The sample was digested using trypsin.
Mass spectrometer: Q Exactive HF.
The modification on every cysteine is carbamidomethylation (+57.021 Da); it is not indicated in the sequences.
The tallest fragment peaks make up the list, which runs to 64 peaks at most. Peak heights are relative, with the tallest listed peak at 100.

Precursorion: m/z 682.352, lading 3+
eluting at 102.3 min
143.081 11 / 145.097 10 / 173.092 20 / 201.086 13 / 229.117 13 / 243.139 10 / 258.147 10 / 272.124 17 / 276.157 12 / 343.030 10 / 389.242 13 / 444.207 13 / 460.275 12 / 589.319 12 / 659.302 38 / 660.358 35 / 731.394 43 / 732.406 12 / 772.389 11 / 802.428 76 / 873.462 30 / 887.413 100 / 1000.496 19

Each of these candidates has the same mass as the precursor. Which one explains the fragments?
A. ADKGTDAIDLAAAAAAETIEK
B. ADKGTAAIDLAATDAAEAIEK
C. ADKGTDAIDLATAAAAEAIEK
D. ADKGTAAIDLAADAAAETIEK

Candidate C: ADKGTDAIDLATAAAAEAIEK. b and y ions matched in the spectrum: 7 for A, 6 for B, 13 for C and 2 for D.

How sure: 0.99
Peaks accounted for: 276.16 y2 +EK, 389.24 y3 +I, 460.28 y4 +A, 589.32 y5 +E, 660.36 y6 +A, 731.39 y7 +A, 802.43 y8 +A, 873.46 y9 +A, 659.30 b7, 772.39 b8 +I, 887.41 b9 +D, 444.21 b9^2, 1000.50 b10 +L, 258.15 y2-H2O, 143.08 int. AA, 145.10 int. AT-CO, 173.09 int. AT, 201.09 int. AE, 229.12 int. ID, 272.12 int. AAE